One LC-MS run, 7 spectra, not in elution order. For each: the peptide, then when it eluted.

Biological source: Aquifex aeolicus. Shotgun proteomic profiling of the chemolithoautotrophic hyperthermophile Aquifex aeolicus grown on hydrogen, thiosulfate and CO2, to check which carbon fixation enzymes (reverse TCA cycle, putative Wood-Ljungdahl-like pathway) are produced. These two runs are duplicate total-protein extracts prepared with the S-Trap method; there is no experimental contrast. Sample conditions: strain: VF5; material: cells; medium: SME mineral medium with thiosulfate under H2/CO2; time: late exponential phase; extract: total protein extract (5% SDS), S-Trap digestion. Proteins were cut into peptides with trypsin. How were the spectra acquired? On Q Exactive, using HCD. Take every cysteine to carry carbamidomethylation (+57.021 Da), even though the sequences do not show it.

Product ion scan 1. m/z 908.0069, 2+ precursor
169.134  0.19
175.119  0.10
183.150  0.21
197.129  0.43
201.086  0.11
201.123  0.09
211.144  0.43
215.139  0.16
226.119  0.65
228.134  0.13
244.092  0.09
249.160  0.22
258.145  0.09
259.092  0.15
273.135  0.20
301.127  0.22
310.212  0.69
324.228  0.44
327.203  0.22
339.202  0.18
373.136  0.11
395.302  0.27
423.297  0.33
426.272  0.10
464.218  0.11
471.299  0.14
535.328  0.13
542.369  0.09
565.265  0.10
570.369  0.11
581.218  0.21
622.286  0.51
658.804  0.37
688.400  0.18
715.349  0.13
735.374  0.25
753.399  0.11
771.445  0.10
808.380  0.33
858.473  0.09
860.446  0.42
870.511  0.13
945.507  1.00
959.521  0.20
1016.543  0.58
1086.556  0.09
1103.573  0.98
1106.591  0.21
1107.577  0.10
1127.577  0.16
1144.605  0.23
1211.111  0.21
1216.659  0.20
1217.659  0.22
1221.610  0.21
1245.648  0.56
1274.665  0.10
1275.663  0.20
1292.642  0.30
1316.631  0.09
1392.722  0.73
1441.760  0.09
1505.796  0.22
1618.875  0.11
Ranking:
1) VPLIFTQAPLIGTGMEK, 0.99
Peak annotations: a2 (169.134), int PL-CO (183.150), b2 (197.129), int PL (211.144), y2-H2O (258.145), b3 (310.212), int PLI (324.228), a4 (395.302), b4 (423.297), y4 (464.218), int PLIF (471.299), a5 (542.369), y5 (565.265), b5 (570.369), y6 (622.286), y7 (735.374), y14^2 (753.399), y16^2 (858.473), b8 (870.511), y9 (945.507), y10 (1016.543), y11-NH3 (1127.577), y11 (1144.605), y12 (1245.648), y13 (1392.722), y14 (1505.796), y15 (1618.875)
RT: 136.6 min

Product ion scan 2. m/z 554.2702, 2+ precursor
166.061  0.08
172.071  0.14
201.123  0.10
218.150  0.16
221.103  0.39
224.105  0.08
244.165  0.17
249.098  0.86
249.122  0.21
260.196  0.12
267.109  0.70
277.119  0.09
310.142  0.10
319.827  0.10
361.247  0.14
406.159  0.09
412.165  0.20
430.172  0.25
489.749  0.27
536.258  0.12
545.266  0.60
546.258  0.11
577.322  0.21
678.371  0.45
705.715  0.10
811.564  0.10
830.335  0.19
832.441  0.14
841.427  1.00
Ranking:
1) EHYTSETLK, 0.99
Peak annotations: b2-H2O (249.098), y2 (260.196), b2 (267.109), y3 (361.247), b3-H2O (412.165), b3 (430.172), y8^2 (489.749), parent-H2O^2 (545.266), y5 (577.322), y6 (678.371), b7-H2O (830.335), y7 (841.427)
RT: 27.5 min

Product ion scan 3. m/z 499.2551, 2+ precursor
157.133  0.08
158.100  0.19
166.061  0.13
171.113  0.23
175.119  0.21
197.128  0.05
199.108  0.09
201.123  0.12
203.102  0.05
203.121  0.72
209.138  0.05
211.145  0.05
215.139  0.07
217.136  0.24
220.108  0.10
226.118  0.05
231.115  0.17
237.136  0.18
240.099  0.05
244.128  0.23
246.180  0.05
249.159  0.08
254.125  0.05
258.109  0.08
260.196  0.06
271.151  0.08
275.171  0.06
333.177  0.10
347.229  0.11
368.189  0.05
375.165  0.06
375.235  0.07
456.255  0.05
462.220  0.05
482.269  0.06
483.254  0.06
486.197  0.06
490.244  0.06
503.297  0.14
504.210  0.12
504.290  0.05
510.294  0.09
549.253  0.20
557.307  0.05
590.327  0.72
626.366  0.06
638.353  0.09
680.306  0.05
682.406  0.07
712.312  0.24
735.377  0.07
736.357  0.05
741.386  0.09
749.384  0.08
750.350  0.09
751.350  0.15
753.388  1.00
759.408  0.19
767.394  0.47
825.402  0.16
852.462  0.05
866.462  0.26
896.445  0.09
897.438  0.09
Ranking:
1) MVEQYTVK, 0.99
Peak annotations: a2 (203.121), b2 (231.115), y2 (246.180), y3 (347.229), parent-H2O^2 (490.244), y4 (510.294), y5 (638.353), y6-H2O (749.384), y6 (767.394), y7 (866.462)
RT: 47.1 min

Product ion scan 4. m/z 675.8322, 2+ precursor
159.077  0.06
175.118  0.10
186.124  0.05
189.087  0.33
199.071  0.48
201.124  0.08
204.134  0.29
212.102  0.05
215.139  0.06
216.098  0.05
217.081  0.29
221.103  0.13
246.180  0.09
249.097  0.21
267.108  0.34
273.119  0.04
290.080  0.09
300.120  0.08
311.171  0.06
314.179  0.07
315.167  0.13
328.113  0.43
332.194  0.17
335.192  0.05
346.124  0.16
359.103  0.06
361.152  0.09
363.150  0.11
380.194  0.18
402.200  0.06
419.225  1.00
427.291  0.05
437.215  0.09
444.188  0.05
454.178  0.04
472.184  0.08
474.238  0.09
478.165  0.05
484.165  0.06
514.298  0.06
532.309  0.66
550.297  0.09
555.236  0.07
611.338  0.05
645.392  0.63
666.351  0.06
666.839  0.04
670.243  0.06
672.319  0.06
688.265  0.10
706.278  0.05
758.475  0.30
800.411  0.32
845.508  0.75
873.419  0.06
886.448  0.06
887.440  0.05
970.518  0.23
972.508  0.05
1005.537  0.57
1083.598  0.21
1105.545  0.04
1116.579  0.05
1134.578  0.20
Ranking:
1) DTECSLLLSQGK, 0.99
Peak annotations: y2-H2O (186.124), a2 (189.087), b2-H2O (199.071), int SL (201.124), y2 (204.134), int SQ (216.098), b2 (217.081), int SQG (273.119), int EC (290.080), y3-H2O (314.179), y3-NH3 (315.167), b3-H2O (328.113), y3 (332.194), b3 (346.124), int CSL (361.152), y4-NH3 (402.200), y4 (419.225), int SLLL (427.291), int CSLL (474.238), y5-H2O (514.298), y5 (532.309), y6 (645.392), b6-H2O (688.265), b6 (706.278), y7 (758.475), y8 (845.508), y9 (1005.537), y10-H2O (1116.579), y10 (1134.578)
RT: 86.5 min

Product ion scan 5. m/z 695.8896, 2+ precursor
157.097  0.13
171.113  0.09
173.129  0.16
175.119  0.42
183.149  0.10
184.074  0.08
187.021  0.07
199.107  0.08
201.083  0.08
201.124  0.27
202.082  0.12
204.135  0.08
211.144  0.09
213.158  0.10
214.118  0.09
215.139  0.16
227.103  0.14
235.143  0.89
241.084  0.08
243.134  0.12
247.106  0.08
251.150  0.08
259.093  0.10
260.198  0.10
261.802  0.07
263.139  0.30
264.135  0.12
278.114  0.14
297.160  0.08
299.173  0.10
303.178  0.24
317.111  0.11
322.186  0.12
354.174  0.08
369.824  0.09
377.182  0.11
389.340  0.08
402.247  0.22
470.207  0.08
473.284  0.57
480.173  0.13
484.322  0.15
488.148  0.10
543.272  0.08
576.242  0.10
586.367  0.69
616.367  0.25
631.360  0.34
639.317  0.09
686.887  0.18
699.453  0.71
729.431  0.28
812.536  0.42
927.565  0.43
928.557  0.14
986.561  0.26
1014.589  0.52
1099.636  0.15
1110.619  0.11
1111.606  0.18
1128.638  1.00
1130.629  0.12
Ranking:
1) VYNSDLLIAVGAR, 0.99
Peak annotations: int VG (157.097), int AV (171.113), y1 (175.119), int NS (202.082), a2 (235.143), b2 (263.139), int YN (278.114), int AVGA (299.173), y3 (303.178), int NSD (317.111), b3 (377.182), y4 (402.247), y5 (473.284), int YNSD (480.173), y6 (586.367), parent-H2O^2 (686.887), y7 (699.453), y8 (812.536), y9 (927.565), y10 (1014.589), y11-H2O (1110.619), y11-NH3 (1111.606), y11 (1128.638)
RT: 118.8 min

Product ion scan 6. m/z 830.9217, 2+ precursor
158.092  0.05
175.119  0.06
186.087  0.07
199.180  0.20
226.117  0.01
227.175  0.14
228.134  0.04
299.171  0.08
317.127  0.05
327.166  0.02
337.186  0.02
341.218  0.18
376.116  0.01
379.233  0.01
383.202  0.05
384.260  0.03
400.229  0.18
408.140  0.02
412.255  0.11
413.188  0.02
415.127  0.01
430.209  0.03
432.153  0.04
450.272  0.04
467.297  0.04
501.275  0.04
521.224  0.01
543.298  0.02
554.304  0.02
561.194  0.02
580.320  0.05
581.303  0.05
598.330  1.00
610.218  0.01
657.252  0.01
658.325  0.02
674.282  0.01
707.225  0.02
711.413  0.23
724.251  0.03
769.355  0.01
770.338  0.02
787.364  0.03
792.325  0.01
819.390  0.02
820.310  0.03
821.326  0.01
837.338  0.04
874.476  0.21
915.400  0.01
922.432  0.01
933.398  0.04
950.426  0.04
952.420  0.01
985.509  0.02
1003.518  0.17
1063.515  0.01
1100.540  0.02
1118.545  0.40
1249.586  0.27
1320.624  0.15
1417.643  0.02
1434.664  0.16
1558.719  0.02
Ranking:
1) LLNAMDEYIPTPQR, 0.99
Peak annotations: y1-NH3 (158.092), y1 (175.119), int NA (186.087), a2 (199.180), int PQ (226.117), b2 (227.175), int LN (228.134), int LNA (299.171), int NAM (317.127), int TPQ (327.166), b3 (341.218), int MDE (376.116), y3-NH3 (383.202), a4 (384.260), y3 (400.229), int DEY (408.140), b4 (412.255), int LNAM (430.209), int NAMD (432.153), y4 (501.275), int DEYI (521.224), b5 (543.298), y5-H2O (580.320), y5-NH3 (581.303), y5 (598.330), b6 (658.325), y6 (711.413), b7-H2O (769.355), b7-NH3 (770.338), b7 (787.364), y7 (874.476), a8 (922.432), b8-NH3 (933.398), b8 (950.426), y8-H2O (985.509), y8 (1003.518), b9 (1063.515), y9-H2O (1100.540), y9 (1118.545), y10 (1249.586), y11 (1320.624), y12-NH3 (1417.643), y12 (1434.664)
RT: 124.9 min

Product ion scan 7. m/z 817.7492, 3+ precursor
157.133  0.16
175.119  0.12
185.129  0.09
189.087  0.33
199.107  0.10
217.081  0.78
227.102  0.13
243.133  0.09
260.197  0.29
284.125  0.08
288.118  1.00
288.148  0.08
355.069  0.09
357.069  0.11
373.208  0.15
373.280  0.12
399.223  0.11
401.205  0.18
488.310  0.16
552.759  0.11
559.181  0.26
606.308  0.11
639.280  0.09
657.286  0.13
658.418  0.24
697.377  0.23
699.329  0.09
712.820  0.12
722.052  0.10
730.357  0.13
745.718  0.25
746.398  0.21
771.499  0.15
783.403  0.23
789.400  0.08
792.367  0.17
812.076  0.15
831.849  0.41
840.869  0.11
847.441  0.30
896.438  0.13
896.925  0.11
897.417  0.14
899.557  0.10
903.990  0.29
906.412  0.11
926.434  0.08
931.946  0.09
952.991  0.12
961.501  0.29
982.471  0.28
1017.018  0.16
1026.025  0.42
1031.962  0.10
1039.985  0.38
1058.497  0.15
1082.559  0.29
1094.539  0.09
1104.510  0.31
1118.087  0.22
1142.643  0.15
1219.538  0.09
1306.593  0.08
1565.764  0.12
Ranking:
1) SEALEDLKGDNHDQQLGIDIIK, 0.99
Peak annotations: int AL-CO (157.133), int AL (185.129), a2 (189.087), b2 (217.081), int LE (243.133), y2 (260.197), b3 (288.118), a4 (373.208), y3 (373.280), int LGID (399.223), b4 (401.205), y4 (488.310), y6 (658.418), y12^2 (697.377), b13^2 (712.820), y7 (771.499), y14^2 (783.403), parent-NH3^3 (812.076), b15^2 (840.869), y15^2 (847.441), b16^2 (897.417), y8 (899.557), y16^2 (903.990), b9-NH3 (926.434), y17-NH3^2 (952.991), y17^2 (961.501), b18^2 (982.471), y18-H2O^2 (1017.018), y18^2 (1026.025), b19^2 (1039.985), b10 (1058.497), y19^2 (1082.559), y20^2 (1118.087), y10 (1142.643)
RT: 114.7 min